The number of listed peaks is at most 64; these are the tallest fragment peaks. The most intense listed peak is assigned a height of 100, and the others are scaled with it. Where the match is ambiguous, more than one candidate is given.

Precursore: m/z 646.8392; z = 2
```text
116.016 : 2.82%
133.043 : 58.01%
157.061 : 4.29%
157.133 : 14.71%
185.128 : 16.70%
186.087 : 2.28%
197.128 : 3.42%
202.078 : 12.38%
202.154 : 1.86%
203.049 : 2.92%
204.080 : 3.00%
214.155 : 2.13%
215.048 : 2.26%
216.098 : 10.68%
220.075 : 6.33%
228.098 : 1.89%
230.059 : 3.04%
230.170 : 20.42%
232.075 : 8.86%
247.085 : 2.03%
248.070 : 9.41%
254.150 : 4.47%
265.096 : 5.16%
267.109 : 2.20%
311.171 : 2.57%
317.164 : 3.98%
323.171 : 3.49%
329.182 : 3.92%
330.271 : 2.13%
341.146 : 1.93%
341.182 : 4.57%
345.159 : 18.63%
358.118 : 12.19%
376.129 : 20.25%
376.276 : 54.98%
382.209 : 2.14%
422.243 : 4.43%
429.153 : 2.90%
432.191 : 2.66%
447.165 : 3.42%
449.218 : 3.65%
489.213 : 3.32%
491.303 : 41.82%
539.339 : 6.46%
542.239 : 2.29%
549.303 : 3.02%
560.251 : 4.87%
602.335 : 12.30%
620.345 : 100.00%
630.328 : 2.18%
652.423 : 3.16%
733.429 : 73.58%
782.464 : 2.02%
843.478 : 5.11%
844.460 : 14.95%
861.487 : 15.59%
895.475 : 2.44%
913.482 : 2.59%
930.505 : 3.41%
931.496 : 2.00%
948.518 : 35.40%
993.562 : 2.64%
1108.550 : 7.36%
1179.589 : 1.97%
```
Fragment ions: 133.043: immonium C(cam), 157.133: a2+, 185.128: b2+, 204.080: int AC(cam)-CO, 216.098: int SQ, 220.075: int C(cam)S-CO, 230.059: int C(cam)S-H2O, 230.170: tag ion, 232.075: int AC(cam), 248.070: int C(cam)S, 311.171: int SQI-H2O, 317.164: a3+, 329.182: int SQI, 345.159: b3+, 358.118: int C(cam)SQ-H2O, 376.129: int C(cam)SQ, 376.276: y1+, 422.243: y5-H2O++, 432.191: b4+, 447.165: int AC(cam)SQ, 489.213: int C(cam)SQI, 491.303: y2+, 542.239: b5-H2O+, 560.251: b5+, 602.335: y3-H2O+, 620.345: y3+, 733.429: y4+, 843.478: y5-H2O+, 844.460: y5-NH3+, 861.487: y5+, 930.505: y6-H2O+, 931.496: y6-NH3+, 948.518: y6+, 1108.550: y7+, 1179.589: y8+
ID: LAC(cam)SQIEDK(tmt)
Probability correct: 99%
Could also be: none
PTMs: carbamidomethylation on C3 and a TMT 6/10/11-plex tag on K9
Chemical formula: C51[13C]4H94N13[15N]O19S
Calculated mass: 1291.6645 Da
Bonds covered: 8 of 8

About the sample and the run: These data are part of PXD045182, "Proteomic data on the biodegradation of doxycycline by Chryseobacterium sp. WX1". Organism of origin: Chryseobacterium sp. P567. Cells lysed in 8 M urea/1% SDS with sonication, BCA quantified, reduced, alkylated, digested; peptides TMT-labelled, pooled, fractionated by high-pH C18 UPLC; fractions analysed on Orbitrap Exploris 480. Sample conditions: strain: WX1; material: cells; time: 24 h; medium: doxycycline degradation medium. Proteins were cut into peptides with trypsin. The instrument in this experiment was Orbitrap Exploris 480; ions were fragmented by HCD.